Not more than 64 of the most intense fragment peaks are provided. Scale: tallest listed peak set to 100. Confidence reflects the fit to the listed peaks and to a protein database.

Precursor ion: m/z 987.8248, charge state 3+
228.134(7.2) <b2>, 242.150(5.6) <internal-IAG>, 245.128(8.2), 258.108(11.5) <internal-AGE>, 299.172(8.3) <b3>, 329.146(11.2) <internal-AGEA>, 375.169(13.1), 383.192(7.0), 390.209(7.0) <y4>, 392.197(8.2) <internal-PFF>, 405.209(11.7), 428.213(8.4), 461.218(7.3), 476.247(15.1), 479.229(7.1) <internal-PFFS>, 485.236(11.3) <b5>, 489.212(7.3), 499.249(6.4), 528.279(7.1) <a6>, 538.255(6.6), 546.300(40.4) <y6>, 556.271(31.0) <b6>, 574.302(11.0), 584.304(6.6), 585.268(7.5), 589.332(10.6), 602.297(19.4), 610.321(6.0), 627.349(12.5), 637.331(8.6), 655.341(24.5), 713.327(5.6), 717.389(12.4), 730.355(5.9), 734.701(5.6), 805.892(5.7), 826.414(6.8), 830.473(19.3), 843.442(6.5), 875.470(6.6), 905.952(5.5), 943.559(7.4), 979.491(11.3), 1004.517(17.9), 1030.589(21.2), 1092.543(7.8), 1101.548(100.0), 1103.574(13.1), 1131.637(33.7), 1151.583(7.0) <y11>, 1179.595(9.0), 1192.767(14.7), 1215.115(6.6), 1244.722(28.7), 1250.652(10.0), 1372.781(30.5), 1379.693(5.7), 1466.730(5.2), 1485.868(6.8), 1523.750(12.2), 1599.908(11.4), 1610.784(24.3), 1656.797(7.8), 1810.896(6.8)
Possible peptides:
#1 (carb)-AIAGEAGVPFFSLSGSEFVEMFVGVGASR	0.35
Observed mass: 2960.453 Da

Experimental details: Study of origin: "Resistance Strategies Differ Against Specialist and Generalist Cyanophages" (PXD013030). Sample details: organism: Synechococcus; treatment: cyanophage infection. Digest: trypsin. Acquisition details: instrument Q Exactive, fragmentation HCD.